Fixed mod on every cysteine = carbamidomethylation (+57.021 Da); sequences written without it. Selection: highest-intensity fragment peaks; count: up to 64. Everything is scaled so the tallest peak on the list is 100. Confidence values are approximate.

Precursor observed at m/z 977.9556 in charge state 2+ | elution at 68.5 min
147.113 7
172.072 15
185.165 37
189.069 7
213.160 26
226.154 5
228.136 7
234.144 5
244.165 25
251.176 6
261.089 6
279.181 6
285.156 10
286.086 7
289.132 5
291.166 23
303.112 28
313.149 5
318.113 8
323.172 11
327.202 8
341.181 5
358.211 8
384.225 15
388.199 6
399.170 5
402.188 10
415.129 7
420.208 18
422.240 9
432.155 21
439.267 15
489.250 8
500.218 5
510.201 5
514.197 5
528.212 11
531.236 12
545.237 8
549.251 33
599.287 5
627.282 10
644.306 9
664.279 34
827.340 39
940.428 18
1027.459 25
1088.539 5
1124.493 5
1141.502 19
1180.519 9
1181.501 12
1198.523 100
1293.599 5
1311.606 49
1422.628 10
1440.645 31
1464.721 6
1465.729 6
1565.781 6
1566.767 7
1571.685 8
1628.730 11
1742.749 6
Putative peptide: VLNGMEIGNSLYDEEGSK (prob. 0.99)
Elemental formula: C82H131N21O32S
Calculated mass: 1953.8990 Da
Error: -1.2 ppm
Matched intensity: 75%
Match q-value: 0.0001
Protein: Phosphoglycerate kinase (DPMN_103136, A0A9D4H9A4)
Position in protein: 245-262
Protein's organism: Dreissena polymorpha
Neutral mass: 1953.897 Da
Stretches of unproven order: V1-L2
Marked peaks:
y1 147.113
int. NG 172.072
a2 185.165
int. GM 189.069
b2 213.160
int. LN 228.136
y2 234.144
int. ME 261.089
int. LNG 285.156
y3 291.166
int. NGM 303.112
int. GME 318.113
b3 327.202
b4 384.225
y4 420.208
int. NGME 432.155
y5-H2O 531.236
y5 549.251
b6-NH3 627.282
b6 644.306
y6 664.279
y7 827.340
y8 940.428
y9 1027.459
y10 1141.502
y11-H2O 1180.519
y11-NH3 1181.501
y11 1198.523
y12-H2O 1293.599
y12 1311.606
y13-H2O 1422.628
y13 1440.645
y14 1571.685
y16 1742.749

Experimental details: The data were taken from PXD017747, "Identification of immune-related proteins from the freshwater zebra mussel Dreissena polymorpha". The sample under study is from Dreissena polymorpha. Protease: trypsin. Data acquired on Q Exactive HF.